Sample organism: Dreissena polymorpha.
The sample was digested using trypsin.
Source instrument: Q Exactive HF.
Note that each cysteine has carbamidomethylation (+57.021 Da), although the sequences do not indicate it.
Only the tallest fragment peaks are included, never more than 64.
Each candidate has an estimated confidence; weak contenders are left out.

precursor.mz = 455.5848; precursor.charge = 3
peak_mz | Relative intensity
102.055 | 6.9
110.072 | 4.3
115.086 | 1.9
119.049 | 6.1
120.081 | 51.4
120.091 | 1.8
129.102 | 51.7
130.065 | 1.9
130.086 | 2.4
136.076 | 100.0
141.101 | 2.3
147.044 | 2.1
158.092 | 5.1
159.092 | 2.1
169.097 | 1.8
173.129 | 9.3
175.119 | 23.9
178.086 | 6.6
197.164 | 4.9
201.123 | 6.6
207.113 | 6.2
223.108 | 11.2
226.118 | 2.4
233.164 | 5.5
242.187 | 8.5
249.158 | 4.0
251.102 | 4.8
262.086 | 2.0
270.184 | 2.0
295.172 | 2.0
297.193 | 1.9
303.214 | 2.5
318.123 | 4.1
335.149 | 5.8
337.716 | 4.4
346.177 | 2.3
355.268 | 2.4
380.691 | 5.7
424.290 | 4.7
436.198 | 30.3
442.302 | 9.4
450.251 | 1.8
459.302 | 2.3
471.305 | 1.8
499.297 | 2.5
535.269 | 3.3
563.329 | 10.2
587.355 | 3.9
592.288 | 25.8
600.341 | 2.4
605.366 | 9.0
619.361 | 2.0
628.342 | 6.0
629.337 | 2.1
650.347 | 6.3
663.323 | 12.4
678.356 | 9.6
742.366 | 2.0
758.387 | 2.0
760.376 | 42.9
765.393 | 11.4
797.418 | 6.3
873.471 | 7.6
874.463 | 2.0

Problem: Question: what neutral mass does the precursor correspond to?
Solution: It comes to 1363.733 Da, via (m/z − 1.00728) × 3.

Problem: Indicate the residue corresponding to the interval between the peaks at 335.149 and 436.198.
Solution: It works out to 101.049, which fits threonine (T) (residue mass 101.048).

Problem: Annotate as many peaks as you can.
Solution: Y immonium 136.076; internal PA-28 141.101; y1-17 158.092; internal PA 169.097; internal SL-28 173.129; y1 175.119; internal SL 201.123; a2 223.108; internal PAG 226.118; internal LK 242.187; b2 251.102; internal TC 262.086; y2-17 318.123; y2 335.149; b3-18 346.177; internal LKL 355.268; y7^2+ 380.691; y3 436.198; internal SLKL 442.302; y4 535.269; b5-18 587.355; y5 592.288; b5 605.366; y6 663.323; y7-18 742.366; y7 760.376

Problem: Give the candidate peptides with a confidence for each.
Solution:
- YSLKLPAGVTCR (prob. 0.99)

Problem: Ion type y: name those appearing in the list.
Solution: y1, y2, y3, y4, y5, y6 and y7.

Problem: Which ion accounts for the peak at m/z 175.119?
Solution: m/z 175.119 is due to y1, that is, the last residue (R), charge 1+.

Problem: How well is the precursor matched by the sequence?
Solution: Referenced to the computed m/z of 455.5833, the error is +3.2 ppm.

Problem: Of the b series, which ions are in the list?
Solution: b2 and b5.